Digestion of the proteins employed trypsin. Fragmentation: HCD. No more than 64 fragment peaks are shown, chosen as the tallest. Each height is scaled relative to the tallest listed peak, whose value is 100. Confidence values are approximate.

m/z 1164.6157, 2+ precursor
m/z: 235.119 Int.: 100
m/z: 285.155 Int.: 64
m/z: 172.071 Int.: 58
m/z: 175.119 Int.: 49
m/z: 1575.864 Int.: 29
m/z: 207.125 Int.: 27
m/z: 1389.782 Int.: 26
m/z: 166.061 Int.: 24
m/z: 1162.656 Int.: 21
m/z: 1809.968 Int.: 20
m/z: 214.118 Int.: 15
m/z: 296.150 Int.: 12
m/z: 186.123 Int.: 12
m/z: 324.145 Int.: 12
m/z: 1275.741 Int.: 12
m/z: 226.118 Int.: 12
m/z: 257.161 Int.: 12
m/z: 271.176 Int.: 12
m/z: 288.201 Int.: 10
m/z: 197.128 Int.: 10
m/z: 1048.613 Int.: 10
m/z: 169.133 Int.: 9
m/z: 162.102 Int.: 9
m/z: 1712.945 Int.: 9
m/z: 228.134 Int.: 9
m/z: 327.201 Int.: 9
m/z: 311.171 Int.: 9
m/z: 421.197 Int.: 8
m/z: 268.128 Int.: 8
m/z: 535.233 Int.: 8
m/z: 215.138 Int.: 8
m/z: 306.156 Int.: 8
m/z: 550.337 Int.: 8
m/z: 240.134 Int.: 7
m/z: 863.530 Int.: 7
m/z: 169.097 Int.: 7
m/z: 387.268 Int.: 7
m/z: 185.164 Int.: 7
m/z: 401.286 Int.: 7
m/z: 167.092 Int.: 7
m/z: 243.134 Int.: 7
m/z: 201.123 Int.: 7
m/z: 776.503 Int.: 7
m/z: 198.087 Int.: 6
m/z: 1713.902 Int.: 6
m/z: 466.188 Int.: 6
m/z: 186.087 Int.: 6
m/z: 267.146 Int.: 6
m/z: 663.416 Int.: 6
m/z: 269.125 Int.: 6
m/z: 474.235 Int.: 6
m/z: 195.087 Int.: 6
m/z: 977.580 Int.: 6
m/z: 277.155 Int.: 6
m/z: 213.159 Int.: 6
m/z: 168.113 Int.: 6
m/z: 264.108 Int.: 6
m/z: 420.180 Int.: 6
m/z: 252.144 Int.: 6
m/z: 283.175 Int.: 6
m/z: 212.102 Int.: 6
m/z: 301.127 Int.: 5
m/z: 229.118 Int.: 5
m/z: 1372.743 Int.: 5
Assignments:
* 169.097 = int AP
* 172.071 = b2
* 175.119 = y1
* 185.164 = int VI-CO
* 186.087 = int NA
* 201.123 = int SL
* 207.125 = int PH-CO
* 213.159 = int VI
* 228.134 = int NI
* 235.119 = int PH
* 257.161 = a3
* 267.146 = b3-H2O
* 268.128 = b3-NH3
* 271.176 = y2-NH3
* 277.155 = int IY
* 285.155 = b3
* 288.201 = y2
* 296.150 = int HW-CO
* 301.127 = int WN
* 306.156 = int APH
* 324.145 = int HW
* 387.268 = y3
* 421.197 = int PHW
* 550.337 = y4
* 663.416 = y5
* 776.503 = y6
* 863.530 = y7
* 977.580 = y8
* 1048.613 = y9
* 1162.656 = y10
* 1275.741 = y11
* 1372.743 = y12-NH3
* 1389.782 = y12
* 1575.864 = y13
* 1809.968 = y15
Top candidate: NGIYAPHWNINANSLLYVIR (99%)
Calculated monoisotopic mass: 2327.2175 Da | Precursor mass error: -0.3 ppm | Explained intensity: 72% | Bond coverage: 16 of 19 | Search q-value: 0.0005 | Residues the ladder does not order: N1-G2, Y4-A5, P6-H7